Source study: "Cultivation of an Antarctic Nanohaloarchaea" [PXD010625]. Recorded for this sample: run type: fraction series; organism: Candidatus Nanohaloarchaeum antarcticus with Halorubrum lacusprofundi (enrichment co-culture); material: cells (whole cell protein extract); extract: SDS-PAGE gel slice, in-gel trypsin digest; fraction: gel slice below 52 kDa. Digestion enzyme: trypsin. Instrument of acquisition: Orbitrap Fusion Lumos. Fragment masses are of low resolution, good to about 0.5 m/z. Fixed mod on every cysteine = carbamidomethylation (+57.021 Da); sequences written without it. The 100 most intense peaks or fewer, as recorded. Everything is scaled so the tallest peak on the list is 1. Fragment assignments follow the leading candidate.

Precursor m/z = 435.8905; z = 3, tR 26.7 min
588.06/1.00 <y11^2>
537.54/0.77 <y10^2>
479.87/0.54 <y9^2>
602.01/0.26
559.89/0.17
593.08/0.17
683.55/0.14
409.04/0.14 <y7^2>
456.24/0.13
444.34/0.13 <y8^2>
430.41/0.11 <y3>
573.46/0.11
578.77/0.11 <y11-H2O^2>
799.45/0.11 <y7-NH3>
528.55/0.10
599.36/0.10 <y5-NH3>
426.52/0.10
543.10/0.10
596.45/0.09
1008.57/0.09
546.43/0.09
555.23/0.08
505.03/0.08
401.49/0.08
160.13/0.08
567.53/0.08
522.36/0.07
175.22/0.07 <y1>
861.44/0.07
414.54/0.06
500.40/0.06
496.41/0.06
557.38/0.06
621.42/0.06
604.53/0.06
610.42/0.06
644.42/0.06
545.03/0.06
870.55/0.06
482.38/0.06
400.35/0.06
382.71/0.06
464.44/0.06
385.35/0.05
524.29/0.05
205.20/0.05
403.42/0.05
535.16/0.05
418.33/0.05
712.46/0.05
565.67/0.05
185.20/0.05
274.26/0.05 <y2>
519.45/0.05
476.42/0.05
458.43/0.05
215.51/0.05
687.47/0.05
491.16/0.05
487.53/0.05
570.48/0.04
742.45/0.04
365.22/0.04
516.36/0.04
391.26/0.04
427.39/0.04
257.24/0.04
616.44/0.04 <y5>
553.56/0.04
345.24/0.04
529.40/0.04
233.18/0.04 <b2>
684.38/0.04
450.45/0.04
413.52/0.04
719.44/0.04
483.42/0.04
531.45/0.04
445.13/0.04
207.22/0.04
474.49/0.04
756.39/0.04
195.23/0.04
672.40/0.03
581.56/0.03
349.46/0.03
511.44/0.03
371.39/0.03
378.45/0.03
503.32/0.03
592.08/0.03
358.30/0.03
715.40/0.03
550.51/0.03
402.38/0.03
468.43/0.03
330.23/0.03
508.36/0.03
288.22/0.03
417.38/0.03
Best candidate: MTDAASLADRVR
Reliability: 99%
Next best: none
Modifications: none | Chemical formula: C52H92N18O19S | Monoisotopic mass: 1304.6507 Da | Share of listed intensity explained: 38% | Bond coverage: 9 of 11 | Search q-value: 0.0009